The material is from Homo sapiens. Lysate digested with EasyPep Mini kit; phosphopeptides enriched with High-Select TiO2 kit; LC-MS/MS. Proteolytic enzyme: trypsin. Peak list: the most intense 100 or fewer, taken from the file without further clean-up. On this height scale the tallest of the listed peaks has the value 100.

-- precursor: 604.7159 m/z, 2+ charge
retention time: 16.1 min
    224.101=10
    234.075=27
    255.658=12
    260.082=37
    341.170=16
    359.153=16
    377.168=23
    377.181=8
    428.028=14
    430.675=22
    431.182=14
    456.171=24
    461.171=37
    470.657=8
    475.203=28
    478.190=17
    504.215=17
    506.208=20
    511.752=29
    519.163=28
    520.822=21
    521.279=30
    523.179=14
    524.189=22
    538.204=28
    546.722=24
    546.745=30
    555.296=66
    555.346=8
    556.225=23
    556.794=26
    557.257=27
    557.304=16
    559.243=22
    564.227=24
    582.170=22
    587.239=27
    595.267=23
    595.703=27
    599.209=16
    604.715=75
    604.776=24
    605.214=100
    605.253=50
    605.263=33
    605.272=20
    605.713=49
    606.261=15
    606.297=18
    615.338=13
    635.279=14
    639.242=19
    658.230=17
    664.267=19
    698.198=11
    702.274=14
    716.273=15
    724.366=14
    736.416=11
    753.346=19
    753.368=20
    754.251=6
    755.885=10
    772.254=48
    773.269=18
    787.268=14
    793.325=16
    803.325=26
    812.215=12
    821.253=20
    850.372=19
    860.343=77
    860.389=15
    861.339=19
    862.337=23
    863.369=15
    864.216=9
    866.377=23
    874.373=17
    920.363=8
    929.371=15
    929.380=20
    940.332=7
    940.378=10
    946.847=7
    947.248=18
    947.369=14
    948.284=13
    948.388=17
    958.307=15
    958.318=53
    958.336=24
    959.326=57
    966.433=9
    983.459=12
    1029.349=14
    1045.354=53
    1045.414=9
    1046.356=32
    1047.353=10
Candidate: YSGES(ph)PMDDK (99%)
Modifications: phosphorylation on S5; Molecular formula: C46H70N11O23PS; Calculated mass: 1207.4104 Da; Share of listed intensity explained: 31%; Bonds covered: 4 of 9; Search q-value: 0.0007; Source protein: Zinc finger homeobox protein 4 (ZFHX4, Q86UP3); Protein positions: 1275-1284; Measured neutral mass: 1207.417 Da
Annotation:
* 359.153 = y3-H2O
* 377.168 = y3
* 430.675 = y8-H3PO4++
* 470.657 = y8-H2O++
* 523.179 = y9++
* 587.239 = y5-H2O
* 595.703 = parent-H2O++
* 604.715 = parent++
* 605.214 = parent++ isotope
* 754.251 = y6-H2O
* 772.254 = y6
* 803.325 = y7-H3PO4
* 860.343 = y8-H3PO4
* 861.339 = y8-H3PO4 isotope
* 947.369 = y9-H3PO4
* 958.318 = y8
* 959.326 = y8 isotope
* 1045.354 = y9
* 1046.356 = y9 isotope
* 1047.353 = y9 2nd isotope